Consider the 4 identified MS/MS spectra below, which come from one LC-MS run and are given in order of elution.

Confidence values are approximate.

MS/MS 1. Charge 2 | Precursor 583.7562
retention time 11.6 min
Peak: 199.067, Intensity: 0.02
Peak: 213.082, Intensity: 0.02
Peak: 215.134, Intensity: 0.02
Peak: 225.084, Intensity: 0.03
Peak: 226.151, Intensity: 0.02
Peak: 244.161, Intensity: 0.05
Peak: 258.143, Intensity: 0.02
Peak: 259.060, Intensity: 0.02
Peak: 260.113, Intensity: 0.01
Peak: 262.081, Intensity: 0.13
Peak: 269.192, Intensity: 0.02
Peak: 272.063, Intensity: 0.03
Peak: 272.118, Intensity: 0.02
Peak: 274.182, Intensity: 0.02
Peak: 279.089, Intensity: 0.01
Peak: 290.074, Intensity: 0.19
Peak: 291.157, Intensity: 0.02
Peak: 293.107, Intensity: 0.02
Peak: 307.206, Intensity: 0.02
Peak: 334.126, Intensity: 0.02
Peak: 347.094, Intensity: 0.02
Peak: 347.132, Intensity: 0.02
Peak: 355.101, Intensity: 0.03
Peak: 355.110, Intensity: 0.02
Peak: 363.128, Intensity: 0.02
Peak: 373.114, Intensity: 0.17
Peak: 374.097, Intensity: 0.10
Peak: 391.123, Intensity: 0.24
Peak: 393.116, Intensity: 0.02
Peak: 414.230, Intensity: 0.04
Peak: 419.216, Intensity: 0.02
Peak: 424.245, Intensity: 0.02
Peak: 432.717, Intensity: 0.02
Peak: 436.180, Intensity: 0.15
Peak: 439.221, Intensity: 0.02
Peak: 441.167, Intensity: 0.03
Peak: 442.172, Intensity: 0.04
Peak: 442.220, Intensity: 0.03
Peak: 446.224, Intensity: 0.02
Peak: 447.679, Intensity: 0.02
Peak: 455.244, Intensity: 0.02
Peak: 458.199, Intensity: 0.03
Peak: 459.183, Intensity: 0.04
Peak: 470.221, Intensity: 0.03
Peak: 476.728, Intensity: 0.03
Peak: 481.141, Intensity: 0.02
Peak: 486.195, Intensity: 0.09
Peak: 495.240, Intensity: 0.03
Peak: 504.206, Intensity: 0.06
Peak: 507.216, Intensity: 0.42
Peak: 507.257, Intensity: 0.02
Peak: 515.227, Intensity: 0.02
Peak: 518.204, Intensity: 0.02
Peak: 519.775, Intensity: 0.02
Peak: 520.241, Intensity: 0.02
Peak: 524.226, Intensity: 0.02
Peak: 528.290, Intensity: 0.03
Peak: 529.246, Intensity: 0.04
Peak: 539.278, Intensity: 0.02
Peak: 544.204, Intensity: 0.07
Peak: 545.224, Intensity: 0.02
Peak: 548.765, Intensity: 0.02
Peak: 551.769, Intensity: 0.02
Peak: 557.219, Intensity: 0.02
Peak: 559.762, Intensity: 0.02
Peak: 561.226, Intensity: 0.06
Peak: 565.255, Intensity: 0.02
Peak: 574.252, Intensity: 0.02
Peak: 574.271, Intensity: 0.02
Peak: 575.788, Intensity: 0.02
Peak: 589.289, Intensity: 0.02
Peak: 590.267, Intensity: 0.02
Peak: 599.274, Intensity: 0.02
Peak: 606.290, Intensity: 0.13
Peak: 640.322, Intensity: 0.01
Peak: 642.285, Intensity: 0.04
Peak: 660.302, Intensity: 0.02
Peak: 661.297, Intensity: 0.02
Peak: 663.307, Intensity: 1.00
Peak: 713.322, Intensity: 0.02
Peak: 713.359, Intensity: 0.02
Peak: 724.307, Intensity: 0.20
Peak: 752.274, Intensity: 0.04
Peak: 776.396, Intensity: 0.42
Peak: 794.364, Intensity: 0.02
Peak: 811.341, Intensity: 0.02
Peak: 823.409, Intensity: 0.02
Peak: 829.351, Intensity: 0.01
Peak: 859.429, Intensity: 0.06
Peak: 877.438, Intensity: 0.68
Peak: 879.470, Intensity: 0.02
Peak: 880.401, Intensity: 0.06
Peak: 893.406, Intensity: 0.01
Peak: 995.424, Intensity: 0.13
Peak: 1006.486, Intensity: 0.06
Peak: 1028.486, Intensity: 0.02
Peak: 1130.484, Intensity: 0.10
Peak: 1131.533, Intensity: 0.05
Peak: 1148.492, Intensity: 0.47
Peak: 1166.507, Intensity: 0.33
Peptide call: C(+57.02)ETLGVAC(+57.02)EK
Reliability: 0.99
Elemental formula: C46H79N13O18S2
Precursor error: -11.0 ppm
Precursor neutral mass: 1165.498 Da
Order not fixed by the main ion series: C8-K10
Annotated peaks:
m/z 258.143: y2-18
m/z 262.081: a2
m/z 272.063: b2-18
m/z 290.074: b2
m/z 363.128: a3
m/z 373.114: b3-18
m/z 391.123: b3
m/z 436.180: y3
m/z 439.221: y8^2
m/z 486.195: b4-18
m/z 495.240: y9-17^2
m/z 504.206: b4
m/z 507.216: y4
m/z 561.226: b5
m/z 606.290: y5
m/z 642.285: b6-18
m/z 660.302: b6
m/z 663.307: y6
m/z 713.322: b7-18
m/z 776.396: y7
m/z 859.429: y8-18
m/z 877.438: y8
m/z 1006.486: y9
m/z 1166.507: precursor

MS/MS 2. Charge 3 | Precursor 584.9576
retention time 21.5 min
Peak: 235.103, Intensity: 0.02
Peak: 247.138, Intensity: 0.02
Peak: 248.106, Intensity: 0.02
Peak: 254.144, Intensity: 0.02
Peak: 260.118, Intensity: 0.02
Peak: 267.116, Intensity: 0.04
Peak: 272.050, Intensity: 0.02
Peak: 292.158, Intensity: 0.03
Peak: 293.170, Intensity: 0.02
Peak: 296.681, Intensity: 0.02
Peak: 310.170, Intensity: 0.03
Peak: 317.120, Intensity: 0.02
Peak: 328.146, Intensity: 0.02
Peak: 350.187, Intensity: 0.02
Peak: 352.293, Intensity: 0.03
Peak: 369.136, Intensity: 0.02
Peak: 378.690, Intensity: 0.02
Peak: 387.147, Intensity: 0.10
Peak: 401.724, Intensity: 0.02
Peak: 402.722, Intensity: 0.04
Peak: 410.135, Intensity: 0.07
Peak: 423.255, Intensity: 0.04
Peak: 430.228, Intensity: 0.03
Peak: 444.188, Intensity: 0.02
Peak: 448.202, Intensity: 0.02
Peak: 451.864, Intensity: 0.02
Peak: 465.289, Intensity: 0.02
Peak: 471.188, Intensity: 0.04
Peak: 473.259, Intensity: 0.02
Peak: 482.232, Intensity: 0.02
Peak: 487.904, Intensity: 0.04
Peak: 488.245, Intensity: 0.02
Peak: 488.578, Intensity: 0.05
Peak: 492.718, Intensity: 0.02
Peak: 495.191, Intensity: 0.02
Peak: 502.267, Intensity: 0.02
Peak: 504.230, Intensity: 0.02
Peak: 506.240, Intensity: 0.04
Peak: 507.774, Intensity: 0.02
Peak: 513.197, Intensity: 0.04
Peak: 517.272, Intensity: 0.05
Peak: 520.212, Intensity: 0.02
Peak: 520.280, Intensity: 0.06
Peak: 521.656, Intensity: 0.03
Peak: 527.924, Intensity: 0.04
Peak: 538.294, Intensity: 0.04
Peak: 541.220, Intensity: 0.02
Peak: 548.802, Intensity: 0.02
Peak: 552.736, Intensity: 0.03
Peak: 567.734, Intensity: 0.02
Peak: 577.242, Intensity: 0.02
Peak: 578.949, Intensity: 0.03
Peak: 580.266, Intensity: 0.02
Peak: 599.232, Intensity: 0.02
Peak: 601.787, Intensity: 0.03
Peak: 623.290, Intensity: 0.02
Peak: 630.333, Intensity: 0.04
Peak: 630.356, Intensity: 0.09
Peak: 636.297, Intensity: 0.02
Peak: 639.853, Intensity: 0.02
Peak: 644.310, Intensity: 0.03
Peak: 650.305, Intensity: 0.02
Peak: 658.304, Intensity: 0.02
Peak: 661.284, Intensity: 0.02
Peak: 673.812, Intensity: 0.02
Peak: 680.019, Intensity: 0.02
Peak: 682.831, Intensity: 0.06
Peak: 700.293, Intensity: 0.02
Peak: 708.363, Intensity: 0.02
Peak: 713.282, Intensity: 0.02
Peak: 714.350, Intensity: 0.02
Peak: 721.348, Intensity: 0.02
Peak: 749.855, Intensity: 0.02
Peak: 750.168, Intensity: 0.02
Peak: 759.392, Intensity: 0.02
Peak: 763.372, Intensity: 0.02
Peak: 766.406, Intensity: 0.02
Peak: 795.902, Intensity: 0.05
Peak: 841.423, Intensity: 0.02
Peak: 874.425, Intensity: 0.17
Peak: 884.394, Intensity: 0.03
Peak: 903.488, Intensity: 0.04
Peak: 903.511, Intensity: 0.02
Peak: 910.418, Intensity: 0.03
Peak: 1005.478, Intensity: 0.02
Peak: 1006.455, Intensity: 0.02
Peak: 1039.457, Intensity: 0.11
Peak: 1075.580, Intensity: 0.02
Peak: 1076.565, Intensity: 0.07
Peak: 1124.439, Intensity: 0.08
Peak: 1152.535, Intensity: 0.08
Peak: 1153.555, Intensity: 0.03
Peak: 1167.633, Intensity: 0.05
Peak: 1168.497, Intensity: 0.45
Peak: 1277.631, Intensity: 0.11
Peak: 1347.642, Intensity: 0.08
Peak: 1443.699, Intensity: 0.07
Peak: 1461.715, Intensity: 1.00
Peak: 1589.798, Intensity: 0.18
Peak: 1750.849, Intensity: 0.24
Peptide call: YKPSSDTATHLELYK
Reliability: 0.98
Elemental formula: C79H121N19O26
Precursor error: -12.6 ppm
Precursor neutral mass: 1751.851 Da
Order not fixed by the main ion series: S5-D6, T7-A8, H10-E12, Y14-K15
Annotated peaks:
m/z 310.170: y2
m/z 387.147: int PSSD
m/z 401.724: y6^2
m/z 423.255: y3
m/z 538.294: y9^2
m/z 578.949: precursor-18^3
m/z 661.284: b6-17
m/z 682.831: y12^2
m/z 903.488: y7
m/z 1075.580: y9
m/z 1277.631: y11
m/z 1347.642: y12-17
m/z 1443.699: b13
m/z 1461.715: y13
m/z 1589.798: y14

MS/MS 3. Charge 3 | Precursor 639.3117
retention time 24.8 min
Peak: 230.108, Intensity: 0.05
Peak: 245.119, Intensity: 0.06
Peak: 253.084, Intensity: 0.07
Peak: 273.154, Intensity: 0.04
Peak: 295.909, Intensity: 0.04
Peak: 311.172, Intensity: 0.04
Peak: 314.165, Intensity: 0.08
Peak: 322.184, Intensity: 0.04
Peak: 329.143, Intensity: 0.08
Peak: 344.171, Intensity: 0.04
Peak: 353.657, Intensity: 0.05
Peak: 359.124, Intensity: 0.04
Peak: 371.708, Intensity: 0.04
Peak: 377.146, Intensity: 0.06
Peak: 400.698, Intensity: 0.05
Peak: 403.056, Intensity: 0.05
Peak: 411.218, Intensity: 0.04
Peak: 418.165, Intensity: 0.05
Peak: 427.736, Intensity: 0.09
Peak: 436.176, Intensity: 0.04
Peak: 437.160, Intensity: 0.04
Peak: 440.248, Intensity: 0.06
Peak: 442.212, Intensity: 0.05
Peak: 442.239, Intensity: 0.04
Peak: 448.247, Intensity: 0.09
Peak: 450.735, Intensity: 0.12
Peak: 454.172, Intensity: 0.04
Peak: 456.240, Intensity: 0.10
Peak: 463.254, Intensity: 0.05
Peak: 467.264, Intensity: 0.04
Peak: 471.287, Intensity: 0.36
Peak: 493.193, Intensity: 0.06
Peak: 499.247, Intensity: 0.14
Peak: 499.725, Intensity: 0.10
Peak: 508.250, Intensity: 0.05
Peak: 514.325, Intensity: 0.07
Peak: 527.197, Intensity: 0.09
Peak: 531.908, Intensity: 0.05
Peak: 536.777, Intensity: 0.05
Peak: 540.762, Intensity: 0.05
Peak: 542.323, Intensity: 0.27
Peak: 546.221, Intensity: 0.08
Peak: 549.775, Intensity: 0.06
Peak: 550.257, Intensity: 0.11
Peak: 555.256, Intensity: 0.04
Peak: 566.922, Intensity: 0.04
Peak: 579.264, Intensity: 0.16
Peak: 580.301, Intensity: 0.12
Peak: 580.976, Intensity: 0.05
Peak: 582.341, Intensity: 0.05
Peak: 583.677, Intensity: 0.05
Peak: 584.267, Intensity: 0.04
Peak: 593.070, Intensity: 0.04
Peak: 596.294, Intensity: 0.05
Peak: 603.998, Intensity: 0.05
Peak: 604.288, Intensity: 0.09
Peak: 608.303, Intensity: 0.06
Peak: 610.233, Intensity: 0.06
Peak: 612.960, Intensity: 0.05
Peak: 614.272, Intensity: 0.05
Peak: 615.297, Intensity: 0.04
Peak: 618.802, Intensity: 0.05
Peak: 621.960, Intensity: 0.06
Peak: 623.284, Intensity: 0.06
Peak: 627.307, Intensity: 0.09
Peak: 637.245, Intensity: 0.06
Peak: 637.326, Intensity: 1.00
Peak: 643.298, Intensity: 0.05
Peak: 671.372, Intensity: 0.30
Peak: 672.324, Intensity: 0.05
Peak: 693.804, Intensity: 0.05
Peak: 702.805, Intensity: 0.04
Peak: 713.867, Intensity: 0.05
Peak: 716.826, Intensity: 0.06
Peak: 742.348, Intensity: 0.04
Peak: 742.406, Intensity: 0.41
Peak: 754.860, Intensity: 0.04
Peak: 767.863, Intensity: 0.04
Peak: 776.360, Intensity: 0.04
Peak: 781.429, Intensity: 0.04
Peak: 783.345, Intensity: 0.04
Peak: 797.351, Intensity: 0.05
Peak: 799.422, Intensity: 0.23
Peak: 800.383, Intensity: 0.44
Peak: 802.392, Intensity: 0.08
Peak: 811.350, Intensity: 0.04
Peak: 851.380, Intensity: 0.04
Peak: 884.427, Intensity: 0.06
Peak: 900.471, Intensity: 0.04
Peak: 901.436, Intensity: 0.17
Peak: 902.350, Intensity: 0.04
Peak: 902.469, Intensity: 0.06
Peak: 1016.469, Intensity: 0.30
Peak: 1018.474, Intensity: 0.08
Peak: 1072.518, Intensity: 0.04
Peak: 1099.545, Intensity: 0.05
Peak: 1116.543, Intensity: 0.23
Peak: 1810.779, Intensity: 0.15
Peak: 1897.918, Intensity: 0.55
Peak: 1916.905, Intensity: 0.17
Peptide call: KSAAIAEAGTDTYGNTFAK
Reliability: 0.99
Elemental formula: C83H130N22O30
Precursor error: -9.9 ppm
Precursor neutral mass: 1914.913 Da
Order not fixed by the main ion series: K1-I5, N15-T16, F17-K19
Annotated peaks:
m/z 314.165: int IAE
m/z 329.143: int AEAG
m/z 371.708: b8^2
m/z 400.698: y7^2
m/z 436.176: int TYGN
m/z 437.160: int DTYG
m/z 442.212: y8-18^2
m/z 448.247: y4-18
m/z 450.735: b10^2
m/z 471.287: b5
m/z 499.247: b11-18^2
m/z 499.725: y9-18^2
m/z 508.250: b11^2
m/z 542.323: b6
m/z 549.775: b12-18^2
m/z 550.257: b12-17^2
m/z 579.264: y11-17^2
m/z 580.301: y5
m/z 614.272: y12-18^2
m/z 623.284: y12^2
m/z 637.326: y6
m/z 671.372: b7
m/z 716.826: b15-18^2
m/z 742.406: b8
m/z 767.863: b16-17^2
m/z 776.360: b16^2
m/z 781.429: b9-18
m/z 783.345: y7-17
m/z 799.422: b9
m/z 800.383: y7
m/z 900.471: b10
m/z 901.436: y8
m/z 1016.469: y9
m/z 1116.543: b12

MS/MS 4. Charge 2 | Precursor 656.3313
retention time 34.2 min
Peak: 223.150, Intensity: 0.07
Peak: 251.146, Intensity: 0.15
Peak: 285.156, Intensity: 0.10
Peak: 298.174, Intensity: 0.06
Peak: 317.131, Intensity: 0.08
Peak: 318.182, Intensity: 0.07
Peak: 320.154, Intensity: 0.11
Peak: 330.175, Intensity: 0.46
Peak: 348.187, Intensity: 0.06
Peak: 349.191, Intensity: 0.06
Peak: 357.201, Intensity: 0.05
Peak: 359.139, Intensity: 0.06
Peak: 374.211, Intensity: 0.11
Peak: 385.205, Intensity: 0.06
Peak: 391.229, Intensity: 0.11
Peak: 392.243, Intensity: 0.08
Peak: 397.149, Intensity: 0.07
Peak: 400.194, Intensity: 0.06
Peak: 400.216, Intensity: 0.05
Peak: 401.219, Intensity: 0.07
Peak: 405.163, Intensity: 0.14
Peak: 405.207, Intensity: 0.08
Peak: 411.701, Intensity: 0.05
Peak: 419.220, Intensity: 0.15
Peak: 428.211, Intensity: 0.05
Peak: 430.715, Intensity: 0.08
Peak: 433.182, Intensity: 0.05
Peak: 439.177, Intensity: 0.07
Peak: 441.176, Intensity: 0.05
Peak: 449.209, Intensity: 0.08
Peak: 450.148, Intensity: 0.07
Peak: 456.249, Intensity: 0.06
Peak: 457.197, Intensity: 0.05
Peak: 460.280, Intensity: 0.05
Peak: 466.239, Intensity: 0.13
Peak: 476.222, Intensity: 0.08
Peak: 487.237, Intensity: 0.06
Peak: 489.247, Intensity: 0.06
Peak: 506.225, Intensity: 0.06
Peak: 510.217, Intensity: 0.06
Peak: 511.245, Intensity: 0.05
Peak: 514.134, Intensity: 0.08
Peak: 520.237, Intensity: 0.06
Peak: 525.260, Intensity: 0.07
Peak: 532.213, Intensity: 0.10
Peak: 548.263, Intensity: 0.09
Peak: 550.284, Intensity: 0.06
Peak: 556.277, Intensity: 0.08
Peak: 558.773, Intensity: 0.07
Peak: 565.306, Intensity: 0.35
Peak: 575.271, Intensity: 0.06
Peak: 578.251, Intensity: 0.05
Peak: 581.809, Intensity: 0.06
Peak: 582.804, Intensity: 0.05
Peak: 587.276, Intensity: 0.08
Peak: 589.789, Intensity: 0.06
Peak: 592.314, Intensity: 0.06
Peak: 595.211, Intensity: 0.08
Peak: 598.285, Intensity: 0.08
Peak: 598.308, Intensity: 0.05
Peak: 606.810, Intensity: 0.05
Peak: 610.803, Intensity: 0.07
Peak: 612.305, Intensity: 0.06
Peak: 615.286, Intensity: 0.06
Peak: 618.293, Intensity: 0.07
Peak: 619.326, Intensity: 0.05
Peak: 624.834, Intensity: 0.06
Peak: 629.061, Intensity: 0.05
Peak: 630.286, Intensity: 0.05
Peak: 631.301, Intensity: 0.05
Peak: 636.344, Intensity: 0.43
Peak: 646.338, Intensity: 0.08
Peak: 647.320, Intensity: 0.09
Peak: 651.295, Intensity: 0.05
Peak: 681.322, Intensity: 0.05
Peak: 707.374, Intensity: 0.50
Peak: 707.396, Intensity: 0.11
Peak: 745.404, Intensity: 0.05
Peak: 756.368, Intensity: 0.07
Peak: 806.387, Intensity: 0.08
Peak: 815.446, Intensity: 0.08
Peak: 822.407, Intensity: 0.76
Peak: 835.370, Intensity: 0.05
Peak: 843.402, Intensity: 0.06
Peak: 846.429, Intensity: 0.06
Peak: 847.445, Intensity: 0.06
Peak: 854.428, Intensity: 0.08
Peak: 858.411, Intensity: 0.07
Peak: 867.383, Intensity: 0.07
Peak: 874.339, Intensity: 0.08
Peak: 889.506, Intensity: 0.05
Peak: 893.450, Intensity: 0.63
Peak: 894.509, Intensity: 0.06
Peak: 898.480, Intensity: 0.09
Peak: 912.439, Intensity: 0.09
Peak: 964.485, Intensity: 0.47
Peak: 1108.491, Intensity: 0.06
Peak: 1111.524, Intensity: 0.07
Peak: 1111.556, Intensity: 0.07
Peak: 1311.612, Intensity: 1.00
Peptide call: VTFAADAAVYQR
Reliability: 0.99
Elemental formula: C59H90N16O18
Precursor error: -10.6 ppm
Precursor neutral mass: 1310.648 Da
Order not fixed by the main ion series: Y10-R12
Annotated peaks:
m/z 330.175: b3-18
m/z 348.187: b3
m/z 401.219: b4-18
m/z 411.701: y7^2
m/z 449.209: y3-17
m/z 466.239: y3
m/z 556.277: y10^2
m/z 565.306: y4
m/z 587.276: b6-18
m/z 598.285: y11-17^2
m/z 606.810: y11^2
m/z 619.326: y5-17
m/z 636.344: y5
m/z 647.320: precursor-18^2
m/z 707.374: y6
m/z 822.407: y7
m/z 846.429: b9
m/z 893.450: y8
m/z 964.485: y9
m/z 1111.556: y10

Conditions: The digestion used trypsin.